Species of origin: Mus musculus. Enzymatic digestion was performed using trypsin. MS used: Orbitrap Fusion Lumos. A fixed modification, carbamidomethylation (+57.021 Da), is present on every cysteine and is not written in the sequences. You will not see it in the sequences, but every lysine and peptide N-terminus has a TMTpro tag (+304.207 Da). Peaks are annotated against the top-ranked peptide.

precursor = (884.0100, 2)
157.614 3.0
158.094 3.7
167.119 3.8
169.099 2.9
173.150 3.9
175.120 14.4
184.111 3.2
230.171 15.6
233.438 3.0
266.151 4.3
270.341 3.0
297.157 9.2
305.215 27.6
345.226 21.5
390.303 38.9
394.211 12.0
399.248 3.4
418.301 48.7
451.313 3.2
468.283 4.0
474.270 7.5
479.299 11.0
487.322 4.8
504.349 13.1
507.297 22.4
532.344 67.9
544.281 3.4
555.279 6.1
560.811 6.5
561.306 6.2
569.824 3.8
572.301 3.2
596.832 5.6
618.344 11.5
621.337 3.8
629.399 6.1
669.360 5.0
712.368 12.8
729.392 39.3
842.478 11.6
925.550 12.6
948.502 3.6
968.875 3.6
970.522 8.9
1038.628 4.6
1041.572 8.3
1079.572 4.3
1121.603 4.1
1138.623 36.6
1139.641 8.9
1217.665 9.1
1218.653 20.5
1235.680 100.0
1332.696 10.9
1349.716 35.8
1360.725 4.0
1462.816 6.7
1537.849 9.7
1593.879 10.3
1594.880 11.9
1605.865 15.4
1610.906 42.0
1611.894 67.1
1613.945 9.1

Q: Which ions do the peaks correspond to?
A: y1 +R (175.120) | y3 +GL (345.226) | y4 +E (474.270) | y5 +S (561.306) | y7 +PA (729.392) | y8 +L (842.478) | y10 +AQ (1041.572) | y11 +P (1138.623) | y11++ (569.824) | y12 +P (1235.680) | y12++ (618.344) | y13 +N (1349.716) | b1 +L (418.301) | b2 +N (532.344) | b3 +P (629.399) | b6 +PAQ (925.550) | b7 +L (1038.628) | y1-NH3 (158.094) | y5-NH3 (544.281) | y7-NH3 (712.368) | y11-NH3 (1121.603) | y11-H2O++ (560.811) | y12-H2O (1217.665) | y12-NH3 (1218.653) | y13-NH3 (1332.696) | a1 (390.303) | a2 (504.349) | int PA (169.099) | int PPA (266.151) | int PAQ (297.157) | int PPAQ (394.211) | int PPAQL (507.297) | int PASEGL (555.279) | cleaved tag (305.215)

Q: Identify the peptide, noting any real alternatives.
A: LNPPAQLPASEGLR (near certain, 99%)

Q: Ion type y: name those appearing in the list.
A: y1, y3, y4, y5, y7, y8, y10, y11, y12 and y13.

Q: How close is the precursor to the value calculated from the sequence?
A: +2.4 ppm, based on a calculated m/z of 884.0078.

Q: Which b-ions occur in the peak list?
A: b1, b2, b3, b6 and b7.

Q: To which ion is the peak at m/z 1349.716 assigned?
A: m/z 1349.716 is due to y13, that is, the last 13 residues (NPPAQLPASEGLR), charge 1+.